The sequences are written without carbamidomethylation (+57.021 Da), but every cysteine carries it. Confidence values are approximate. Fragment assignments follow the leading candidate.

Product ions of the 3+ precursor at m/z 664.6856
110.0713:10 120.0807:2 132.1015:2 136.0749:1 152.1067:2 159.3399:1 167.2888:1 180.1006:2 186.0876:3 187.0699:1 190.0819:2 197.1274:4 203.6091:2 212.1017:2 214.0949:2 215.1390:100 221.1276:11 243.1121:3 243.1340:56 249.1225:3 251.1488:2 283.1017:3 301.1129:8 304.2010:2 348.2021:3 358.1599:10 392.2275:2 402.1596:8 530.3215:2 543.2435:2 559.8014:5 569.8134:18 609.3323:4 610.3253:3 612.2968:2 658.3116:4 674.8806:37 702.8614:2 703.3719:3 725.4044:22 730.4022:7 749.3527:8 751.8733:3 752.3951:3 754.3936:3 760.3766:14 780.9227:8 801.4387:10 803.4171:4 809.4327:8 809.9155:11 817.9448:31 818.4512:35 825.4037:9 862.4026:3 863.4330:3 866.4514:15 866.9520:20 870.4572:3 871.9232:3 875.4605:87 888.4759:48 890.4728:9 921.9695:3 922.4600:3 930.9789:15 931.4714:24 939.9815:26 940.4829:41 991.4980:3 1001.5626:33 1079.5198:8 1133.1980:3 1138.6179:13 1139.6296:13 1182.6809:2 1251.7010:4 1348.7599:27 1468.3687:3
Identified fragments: 132.1015 [y1 +L] | 730.4022 [y6] | 801.4387 [y7 +A] | 888.4759 [y8 +S] | 1001.5626 [y9 +L] | 1138.6179 [y10 +H] | 569.8134 [y10++] | 1251.7010 [y11 +L] | 1348.7599 [y12 +P] | 674.8806 [y12++] | 725.4044 [y13++ +T] | 817.9448 [y15++ +GQ] | 875.4605 [y16++ +D] | 939.9815 [y17++ +E] | 243.1340 [b2 +LE] | 358.1599 [b3 +D] | 543.2435 [b5 +GQ] | 930.9789 [b17++] | 392.2275 [y7-H2O++] | 870.4572 [y8-H2O] | 780.9227 [y14-NH3++] | 809.4327 [y15-NH3++] | 866.4514 [y16-H2O++] | 866.9520 [y16-NH3++] | 931.4714 [y17-NH3++] | 921.9695 [b17-H2O++] | 922.4600 [b17-NH3++] | 215.1390 [a2] | 186.0876 [internal GQ] | 251.1488 [internal LH] | 301.1129 [internal DGQ] | 348.2021 [internal PLH] | 402.1596 [internal DGQT] | 110.0713 [H immonium] | 818.4512 [y15++ isotope] | 940.4829 [y17++ isotope] | 1139.6296 [y10 isotope]
Peptide: LEDGQTPLHLSALRDDVL
Confidence: 99%
Competing matches: -
Modifications: none
Error: +1.3 ppm
Explained intensity: 83%
Cleavages seen: 12 of 17
Protein: Ankyrin repeat and SOCS box protein 7 (ASB7, Q9H672)
Residues: 211-228
Protein's organism: Homo sapiens
Measured neutral mass: 1991.035 Da
Order not shown by the fragments: G4-Q5, L13-V17

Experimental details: Sample organism: Homo sapiens. Fragmentation mode: HCD.